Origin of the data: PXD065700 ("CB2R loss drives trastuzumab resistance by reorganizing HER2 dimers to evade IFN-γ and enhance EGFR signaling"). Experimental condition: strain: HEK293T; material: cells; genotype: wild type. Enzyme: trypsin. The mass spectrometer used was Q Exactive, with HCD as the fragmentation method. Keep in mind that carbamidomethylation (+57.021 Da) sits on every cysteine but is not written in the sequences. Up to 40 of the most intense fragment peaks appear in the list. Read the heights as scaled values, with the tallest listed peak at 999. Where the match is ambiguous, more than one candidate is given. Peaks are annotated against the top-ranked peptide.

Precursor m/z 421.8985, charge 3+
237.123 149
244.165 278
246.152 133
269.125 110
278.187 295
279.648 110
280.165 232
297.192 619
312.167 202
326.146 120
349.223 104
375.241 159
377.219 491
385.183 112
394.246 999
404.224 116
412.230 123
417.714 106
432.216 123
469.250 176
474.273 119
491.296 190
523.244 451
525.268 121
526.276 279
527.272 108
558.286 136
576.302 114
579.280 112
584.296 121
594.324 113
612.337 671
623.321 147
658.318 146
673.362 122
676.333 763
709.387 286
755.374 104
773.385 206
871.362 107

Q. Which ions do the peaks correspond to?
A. 394.246 b4, 676.333 y6, 612.337 y6-CH4SO, 297.192 b3, 377.219 b4-NH3, 709.387 y7-CH4SO, 244.165 y2, 280.165 b3-NH3, 773.385 y7, 491.296 b5, 658.318 y6-H2O, 246.152 b5++, 474.273 b5-NH3, 579.280 y5, 755.374 y7-H2O

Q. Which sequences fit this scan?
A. KAPPPPPTSM[Oxidation]PK (near certain, 99%)

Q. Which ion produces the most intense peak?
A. The peak at m/z 394.246 belongs to b4, i.e. the first 4 residues (KAPP), charge 1+.